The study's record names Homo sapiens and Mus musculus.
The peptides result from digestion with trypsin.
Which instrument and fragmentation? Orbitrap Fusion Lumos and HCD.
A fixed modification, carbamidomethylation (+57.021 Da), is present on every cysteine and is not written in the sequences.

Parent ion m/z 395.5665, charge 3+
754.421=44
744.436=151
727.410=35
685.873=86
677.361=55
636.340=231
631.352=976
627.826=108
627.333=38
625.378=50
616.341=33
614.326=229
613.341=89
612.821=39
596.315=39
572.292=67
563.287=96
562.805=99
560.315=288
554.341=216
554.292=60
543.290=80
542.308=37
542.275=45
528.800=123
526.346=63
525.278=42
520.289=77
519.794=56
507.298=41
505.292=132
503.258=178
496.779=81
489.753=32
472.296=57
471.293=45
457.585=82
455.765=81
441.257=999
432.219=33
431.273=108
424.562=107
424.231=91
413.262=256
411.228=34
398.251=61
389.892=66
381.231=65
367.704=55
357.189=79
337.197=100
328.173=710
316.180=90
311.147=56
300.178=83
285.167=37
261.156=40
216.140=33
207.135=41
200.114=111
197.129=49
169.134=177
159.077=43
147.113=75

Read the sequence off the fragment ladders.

Precursor: m/z 395.5665; charge: 3+; neutral mass: 1183.678 Da.

y ions in order from the C-terminus, measured from water plus a proton (19.018):
y1 147.113: +128.095 = K
y3 431.273: +284.160 = a gap that fits Q + R (order open)
y4 560.315: +129.042 = E
y5 631.352: +71.037 = A
y6 744.436: +113.084 = L/I
Delta mass, final y ion to intact peptide (MH+): 440.25 = residues left unassigned

b series read N-terminus first; origin at a proton (1.007):
b 200.114: +199.107 = a gap that fits A + Q (order open)
b 328.173: +128.059 = Q
b 441.257: +113.084 = L/I
b 554.341: +113.084 = L/I
b 625.378: +71.037 = A
b 754.421: +129.043 = E
What remains between the final b ion and the whole peptide (MH+, less water)? 412.25 = residues left unassigned

From these steps alone: (199.107 Da)QLLAE(284.160 Da)K. I and L are not distinguished.

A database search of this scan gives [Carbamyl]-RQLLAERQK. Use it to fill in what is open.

[Carbamyl]-R accounts for the 199.107 gap (calc. 199.107).
RQ accounts for the 284.160 gap (calc. 284.160).
Peptide mass: 1183.679 Da (calculated).

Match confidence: good
Fragment assignments: [(147.113, "y1"), (431.273, "y3"), (216.140, "y3²⁺"), (560.315, "y4"), (631.352, "y5"), (316.180, "y5²⁺"), (744.436, "y6"), (200.114, "b1"), (328.173, "b2"), (441.257, "b3"), (554.341, "b4"), (625.378, "b5"), (754.421, "b6"), (455.765, "b7²⁺"), (519.794, "b8²⁺"), (542.308, "y4-H2O"), (543.290, "y4-NH3"), (613.341, "y5-H2O"), (614.326, "y5-NH3"), (727.410, "y6-NH3"), (311.147, "b2-NH3"), (424.231, "b3-NH3"), (300.178, "a2"), (413.262, "a3"), (526.346, "a4"), (389.892, "precursor-NH3³⁺"), (285.167, "RQ internal"), (357.189, "AER internal")]